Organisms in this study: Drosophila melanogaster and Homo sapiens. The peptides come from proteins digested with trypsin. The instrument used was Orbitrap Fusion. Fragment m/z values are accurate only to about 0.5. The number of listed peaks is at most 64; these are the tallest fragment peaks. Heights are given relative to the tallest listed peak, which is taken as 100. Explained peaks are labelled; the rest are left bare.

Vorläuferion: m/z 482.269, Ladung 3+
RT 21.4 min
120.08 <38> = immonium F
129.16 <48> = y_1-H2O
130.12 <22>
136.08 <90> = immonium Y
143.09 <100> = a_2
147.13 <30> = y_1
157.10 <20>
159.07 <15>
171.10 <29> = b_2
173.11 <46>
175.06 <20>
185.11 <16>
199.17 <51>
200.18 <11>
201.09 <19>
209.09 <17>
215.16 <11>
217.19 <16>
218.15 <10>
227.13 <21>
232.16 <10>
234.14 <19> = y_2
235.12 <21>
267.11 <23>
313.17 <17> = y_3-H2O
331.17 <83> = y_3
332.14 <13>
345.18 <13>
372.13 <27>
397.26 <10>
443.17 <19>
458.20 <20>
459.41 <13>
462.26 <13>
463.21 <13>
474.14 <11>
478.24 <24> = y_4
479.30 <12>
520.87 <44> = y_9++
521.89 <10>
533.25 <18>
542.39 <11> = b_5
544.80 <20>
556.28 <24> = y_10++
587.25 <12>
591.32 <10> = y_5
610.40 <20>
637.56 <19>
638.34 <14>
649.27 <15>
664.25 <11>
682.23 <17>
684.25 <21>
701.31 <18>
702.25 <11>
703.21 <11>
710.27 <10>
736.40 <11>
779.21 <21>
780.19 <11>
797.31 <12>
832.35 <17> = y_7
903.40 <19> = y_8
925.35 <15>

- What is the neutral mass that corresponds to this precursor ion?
  The m/z less the proton mass (1.00728), all multiplied by 3, is 1443.785 Da.

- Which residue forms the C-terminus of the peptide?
  Lysine (K).

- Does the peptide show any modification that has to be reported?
  No, none.

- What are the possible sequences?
  AVYAHALQIFPSK
Conf.: high, 99%

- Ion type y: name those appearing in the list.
  y1, y2, y3, y4, y5, y7, y8, y9 and y10.

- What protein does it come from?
  Pre-mRNA-processing factor 6 (Prp6, Q9VVU6, Drosophila melanogaster), residues 551 to 563.